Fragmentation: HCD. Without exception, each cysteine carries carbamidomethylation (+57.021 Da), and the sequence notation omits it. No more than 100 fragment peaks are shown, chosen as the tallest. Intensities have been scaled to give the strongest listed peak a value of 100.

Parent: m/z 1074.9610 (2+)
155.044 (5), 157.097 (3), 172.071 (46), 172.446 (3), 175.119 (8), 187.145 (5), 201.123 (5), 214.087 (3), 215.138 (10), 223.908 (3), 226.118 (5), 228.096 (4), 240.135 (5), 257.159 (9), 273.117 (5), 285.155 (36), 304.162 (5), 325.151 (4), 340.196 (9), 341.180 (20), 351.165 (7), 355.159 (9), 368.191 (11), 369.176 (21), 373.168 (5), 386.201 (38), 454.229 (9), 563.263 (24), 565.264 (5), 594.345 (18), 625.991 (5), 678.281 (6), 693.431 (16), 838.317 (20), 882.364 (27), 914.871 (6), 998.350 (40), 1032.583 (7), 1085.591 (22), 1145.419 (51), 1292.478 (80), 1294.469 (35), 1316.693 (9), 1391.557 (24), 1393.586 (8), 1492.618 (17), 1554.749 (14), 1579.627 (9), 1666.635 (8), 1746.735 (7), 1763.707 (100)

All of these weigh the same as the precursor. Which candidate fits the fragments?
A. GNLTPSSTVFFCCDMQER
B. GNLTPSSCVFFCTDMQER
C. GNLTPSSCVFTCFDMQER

Answer: A
The b and y ion matches total 17 for A, 12 for B and 12 for C.

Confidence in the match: 99%
Peak assignments: b2-NH3 = 155.044 | b2 = 172.071 | y1 = 175.119 | int LT-CO = 187.145 | int TV = 201.123 | int LT = 215.138 | a3 = 257.159 | b3 = 285.155 | y2 = 304.162 | b4-H2O = 368.191 | b4-NH3 = 369.176 | int TPSS = 373.168 | b4 = 386.201 | y4 = 563.263 | y5 = 678.281 | y6 = 838.317 | y14^2+ = 882.364 | y7 = 998.350 | y8 = 1145.419 | y9 = 1292.478 | y10 = 1391.557 | y11 = 1492.618 | y12 = 1579.627 | y13 = 1666.635 | y14 = 1763.707